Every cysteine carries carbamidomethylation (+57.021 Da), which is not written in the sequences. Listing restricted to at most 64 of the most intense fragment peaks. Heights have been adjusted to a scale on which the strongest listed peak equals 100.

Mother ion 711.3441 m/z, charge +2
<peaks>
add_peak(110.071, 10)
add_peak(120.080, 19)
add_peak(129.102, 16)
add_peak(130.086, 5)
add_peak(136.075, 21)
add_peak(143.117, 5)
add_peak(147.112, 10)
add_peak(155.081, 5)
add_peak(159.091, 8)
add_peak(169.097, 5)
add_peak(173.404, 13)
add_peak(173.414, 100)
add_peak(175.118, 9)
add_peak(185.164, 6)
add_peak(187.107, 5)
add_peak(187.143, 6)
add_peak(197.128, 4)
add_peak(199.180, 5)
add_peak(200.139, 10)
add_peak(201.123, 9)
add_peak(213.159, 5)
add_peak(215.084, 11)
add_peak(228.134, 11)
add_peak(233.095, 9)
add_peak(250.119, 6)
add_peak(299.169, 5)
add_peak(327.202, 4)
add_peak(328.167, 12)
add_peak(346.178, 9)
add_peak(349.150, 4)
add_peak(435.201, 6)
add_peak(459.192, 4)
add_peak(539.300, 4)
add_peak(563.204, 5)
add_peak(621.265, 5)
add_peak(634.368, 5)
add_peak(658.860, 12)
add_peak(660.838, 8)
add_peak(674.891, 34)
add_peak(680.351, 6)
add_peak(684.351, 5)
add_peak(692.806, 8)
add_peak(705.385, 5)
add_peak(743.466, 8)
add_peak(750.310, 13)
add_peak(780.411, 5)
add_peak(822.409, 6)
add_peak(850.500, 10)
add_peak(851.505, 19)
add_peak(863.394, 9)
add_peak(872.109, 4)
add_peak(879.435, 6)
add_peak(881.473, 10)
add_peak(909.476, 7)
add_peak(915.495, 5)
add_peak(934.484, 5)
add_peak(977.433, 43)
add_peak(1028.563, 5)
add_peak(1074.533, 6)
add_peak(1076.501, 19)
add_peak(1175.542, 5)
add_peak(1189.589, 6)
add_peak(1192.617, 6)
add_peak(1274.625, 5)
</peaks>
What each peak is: y1+ +R 175.118; y3+ +ME 435.201; y5+ +AD 621.265; y6+ +E 750.310; y7+ +L 863.394; y8+ +N 977.433; y9+ +V 1076.501; y10+ +I 1189.589; b2+ +MT 233.095; b3+ +I 346.178; b2-H2O+ 215.084; b3-H2O+ 328.167; IVN internal 327.202
Peptide call: MTIVNLEADMER 99%
Calculated monoisotopic mass: 1420.6690 Da | Bonds covered: 8 of 11 | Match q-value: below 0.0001 | Source protein: Kinesin-like protein KIF21B (KIF21B, O75037) | Neutral mass: 1420.674 Da | Order taken from the database: M1-T2, A8-D9, M10-E11

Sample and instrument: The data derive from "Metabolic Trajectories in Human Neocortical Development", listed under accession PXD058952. The sample was obtained from Homo sapiens. Enzyme used for proteolysis: trypsin. Fragmentation by HCD; spectra measured on Orbitrap Fusion.